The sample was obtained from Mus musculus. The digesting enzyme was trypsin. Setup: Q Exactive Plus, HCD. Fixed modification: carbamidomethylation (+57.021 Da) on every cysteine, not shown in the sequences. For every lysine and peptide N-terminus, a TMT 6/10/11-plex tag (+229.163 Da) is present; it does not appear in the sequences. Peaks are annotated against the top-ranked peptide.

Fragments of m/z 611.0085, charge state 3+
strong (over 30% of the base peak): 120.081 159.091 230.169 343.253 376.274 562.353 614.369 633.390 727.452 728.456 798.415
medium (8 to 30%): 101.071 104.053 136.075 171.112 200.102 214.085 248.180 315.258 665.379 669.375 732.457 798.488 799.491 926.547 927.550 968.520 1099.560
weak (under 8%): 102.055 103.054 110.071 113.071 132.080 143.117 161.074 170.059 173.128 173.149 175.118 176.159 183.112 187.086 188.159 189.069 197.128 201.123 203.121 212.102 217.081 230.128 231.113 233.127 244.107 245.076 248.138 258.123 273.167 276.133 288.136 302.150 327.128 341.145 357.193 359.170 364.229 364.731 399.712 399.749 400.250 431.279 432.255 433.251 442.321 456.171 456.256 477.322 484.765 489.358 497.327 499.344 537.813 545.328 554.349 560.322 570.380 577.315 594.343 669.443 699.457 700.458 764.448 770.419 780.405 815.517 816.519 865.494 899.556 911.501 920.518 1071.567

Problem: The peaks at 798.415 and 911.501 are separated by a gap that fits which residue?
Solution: For a gap of 113.086, the match is leucine or isoleucine (L/I), with residue mass 113.084.

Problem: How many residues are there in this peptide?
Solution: Its length is 13 residues.

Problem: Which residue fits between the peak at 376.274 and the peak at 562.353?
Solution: The gap amounts to 186.079; the matching residue is tryptophan (W) at residue mass 186.079.

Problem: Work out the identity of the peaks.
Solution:
y1 +K 376.27
y2 +W 562.35
y3 +A 633.39
y4 +V 732.46
y5 2+ +M 432.26
y6 +G 920.52
b1 +L 343.25
b3 +PG 497.33
b4 +G 554.35
b5 +N(+0.98) 669.38
b6 +E 798.42
b7 +I 911.50
b8 +G 968.52
b9 +M 1099.56
y2-NH3 545.33
y2-NH3 2+ 273.17
b6-H2O 780.41
a1 315.26
a6 770.42
a9 1071.57
internal-PGG 212.10
internal-GMV 288.14
internal-IGM 302.15
internal-PGGN(+0.98) 327.13
internal-VAW 357.19
internal-PGGN(+0.98)E 456.17
imm. E 102.06
imm. M 104.05
imm. W 159.09
cleaved tag 230.17

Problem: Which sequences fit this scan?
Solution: LPGGN(+0.98)EIGMVAWK
Match probability: 0.99

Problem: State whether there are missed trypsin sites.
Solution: No missed cleavages.

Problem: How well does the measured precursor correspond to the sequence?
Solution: Expected m/z 611.0111; deviation -4.3 ppm.